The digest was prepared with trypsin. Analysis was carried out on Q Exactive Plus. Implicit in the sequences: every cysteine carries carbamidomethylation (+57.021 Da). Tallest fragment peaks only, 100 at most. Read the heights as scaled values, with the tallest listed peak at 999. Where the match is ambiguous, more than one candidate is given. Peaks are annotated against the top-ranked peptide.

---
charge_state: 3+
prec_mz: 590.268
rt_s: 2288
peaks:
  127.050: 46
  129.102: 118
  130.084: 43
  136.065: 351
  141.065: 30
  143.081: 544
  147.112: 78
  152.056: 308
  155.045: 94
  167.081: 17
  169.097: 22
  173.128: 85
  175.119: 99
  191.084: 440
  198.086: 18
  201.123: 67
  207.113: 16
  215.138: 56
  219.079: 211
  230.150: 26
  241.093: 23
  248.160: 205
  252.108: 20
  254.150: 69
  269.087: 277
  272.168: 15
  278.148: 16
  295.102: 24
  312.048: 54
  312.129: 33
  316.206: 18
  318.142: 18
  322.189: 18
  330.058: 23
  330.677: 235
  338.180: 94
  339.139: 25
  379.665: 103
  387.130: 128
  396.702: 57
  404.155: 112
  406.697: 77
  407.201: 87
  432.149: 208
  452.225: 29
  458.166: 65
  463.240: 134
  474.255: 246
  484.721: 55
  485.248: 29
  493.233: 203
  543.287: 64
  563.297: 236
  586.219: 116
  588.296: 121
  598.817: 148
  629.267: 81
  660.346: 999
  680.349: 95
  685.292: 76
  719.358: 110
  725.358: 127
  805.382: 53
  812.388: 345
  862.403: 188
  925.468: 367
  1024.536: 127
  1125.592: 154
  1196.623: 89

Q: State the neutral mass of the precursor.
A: A neutral mass of 1767.782 Da follows from (m/z − 1.00728) × 3.

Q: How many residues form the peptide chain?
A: It has 16 residues.

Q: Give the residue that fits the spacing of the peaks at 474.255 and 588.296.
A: The two peaks differ by 114.041; this matches asparagine (N), residue mass 114.043.

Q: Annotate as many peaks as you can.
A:
- 129.102: y1-H2O
- 130.084: y1-NH3
- 141.065: b2-H3PO4
- 147.112: y1
- 198.086: b3-H3PO4
- 230.150: y2-H2O
- 248.160: y2
- 312.129: b4-H3PO4
- 338.180: int. ISH
- 339.139: int. SHN
- 406.697: y7 2+
- 452.225: int. ISHN
- 463.240: y8 2+
- 474.255: y4
- 563.297: y10 2+
- 588.296: y5
- 598.817: y11 2+
- 680.349: y12 2+
- 725.358: y6
- 812.388: y7
- 925.468: y8
- 1024.536: y9
- 1125.592: y10
- 1196.623: y11

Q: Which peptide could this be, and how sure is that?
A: AS[+79.9663]GNYATVISHNPETK (99%)

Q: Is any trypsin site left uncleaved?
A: None.